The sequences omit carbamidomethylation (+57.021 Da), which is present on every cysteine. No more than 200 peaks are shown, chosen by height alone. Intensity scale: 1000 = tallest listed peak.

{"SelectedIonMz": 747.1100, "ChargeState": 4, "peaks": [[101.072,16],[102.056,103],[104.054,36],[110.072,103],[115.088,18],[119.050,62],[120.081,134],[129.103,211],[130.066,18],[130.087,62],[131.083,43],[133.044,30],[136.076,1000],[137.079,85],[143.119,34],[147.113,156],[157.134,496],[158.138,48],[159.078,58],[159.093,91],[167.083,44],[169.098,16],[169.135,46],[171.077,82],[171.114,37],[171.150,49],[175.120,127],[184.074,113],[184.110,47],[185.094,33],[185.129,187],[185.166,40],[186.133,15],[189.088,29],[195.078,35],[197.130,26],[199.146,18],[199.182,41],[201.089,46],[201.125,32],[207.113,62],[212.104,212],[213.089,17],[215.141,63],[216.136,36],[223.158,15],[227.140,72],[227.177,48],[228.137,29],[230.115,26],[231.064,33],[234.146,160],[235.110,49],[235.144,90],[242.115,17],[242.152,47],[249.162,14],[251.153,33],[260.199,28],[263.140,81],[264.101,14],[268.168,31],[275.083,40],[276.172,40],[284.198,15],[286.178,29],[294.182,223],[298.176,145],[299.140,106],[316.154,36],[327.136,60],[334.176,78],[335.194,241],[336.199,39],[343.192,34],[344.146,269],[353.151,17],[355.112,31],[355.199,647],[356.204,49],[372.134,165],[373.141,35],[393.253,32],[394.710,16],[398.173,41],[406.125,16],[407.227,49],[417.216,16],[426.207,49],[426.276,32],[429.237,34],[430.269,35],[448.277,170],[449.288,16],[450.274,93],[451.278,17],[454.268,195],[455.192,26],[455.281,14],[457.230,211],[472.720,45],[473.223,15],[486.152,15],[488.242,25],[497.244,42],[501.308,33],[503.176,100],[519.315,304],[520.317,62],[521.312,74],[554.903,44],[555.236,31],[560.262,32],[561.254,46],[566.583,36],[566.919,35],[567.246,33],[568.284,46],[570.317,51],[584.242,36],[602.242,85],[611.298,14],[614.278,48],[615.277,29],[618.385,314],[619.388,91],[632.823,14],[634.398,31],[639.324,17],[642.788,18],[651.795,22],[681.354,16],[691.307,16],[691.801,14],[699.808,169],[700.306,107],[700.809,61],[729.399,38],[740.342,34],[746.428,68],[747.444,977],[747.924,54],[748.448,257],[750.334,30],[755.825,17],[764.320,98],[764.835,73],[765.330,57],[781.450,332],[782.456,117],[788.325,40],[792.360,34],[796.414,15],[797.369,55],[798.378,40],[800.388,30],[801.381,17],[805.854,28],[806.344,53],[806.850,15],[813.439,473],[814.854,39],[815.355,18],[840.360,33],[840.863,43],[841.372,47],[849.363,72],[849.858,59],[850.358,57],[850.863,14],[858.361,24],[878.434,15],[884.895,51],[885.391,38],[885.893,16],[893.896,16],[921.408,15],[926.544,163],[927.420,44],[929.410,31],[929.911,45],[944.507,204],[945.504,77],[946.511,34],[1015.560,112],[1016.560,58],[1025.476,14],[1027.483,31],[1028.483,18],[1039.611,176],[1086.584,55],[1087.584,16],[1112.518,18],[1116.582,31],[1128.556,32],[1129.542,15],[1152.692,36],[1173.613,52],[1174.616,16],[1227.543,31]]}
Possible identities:
1) ALPNCMVWRPADGNETSAAYYVALTSK - probable, 90%
Modifications: only the fixed ones
Formula: C131H201N35O41S2
Intensity explained: 40%
Cleavages seen: 13 of 26
Precursor neutral mass: 2984.411 Da
Peak identities:
- 147.113: y1
- 234.146: y2
- 335.194: y3
- 448.277: y4
- 519.315: y5
- 618.385: y6
- 781.450: y7
- 944.507: y8
- 1015.560: y9
- 1086.584: y10
- 1173.613: y11
- 185.129: b2
- 1128.556: b9
- 129.103: y1-18
- 130.087: y1-17
- 216.136: y2-18
- 159.093: y3-18^2
- 430.269: y4-18
- 501.308: y5-18
- 251.153: y5-18^2
- 157.134: a2
- 212.104: int(SAA-18)
- 230.115: int(SAA)
- 268.168: int(ALT-18)
- 284.198: int(VAL)
- 286.178: int(ALT)
- 334.176: int(YVA)
- 372.134: int(PNC)
- 398.173: int(AYY)
- 406.125: int(NCM)
- 426.207: int(YYV)
- 455.192: int(PADGN)
- 497.244: int(AYYV)
- 503.176: int(PNCM)
- 602.242: int(PNCMV)
- 788.325: int(PNCMVW)
- 102.056: immonium E
- 104.054: immonium M
- 133.044: immonium C(cam)
- 136.076: immonium Y
- 137.079: immonium Y+i
- 158.138: a2+i
- 186.133: b2+i
- 336.199: y3+i
- 373.141: int(PNC)+i
- 520.317: y5+i
- 619.388: y6+i
- 782.456: y7+i
- 945.504: y8+i
- 946.511: y8+2i
- 1016.560: y9+i
- 1087.584: y10+i
- 1174.616: y11+i

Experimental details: The origin of the sample is Neurospora crassa. Recorded for this sample: strain: FGSC 2489; genotype: wild type; medium: Vogel's salts, pre-grown on 2% sucrose; treatment: D-xylose; dose: 2 mM; time: 2 minute. Protein digestion was performed with trypsin. The instrument used was Q Exactive.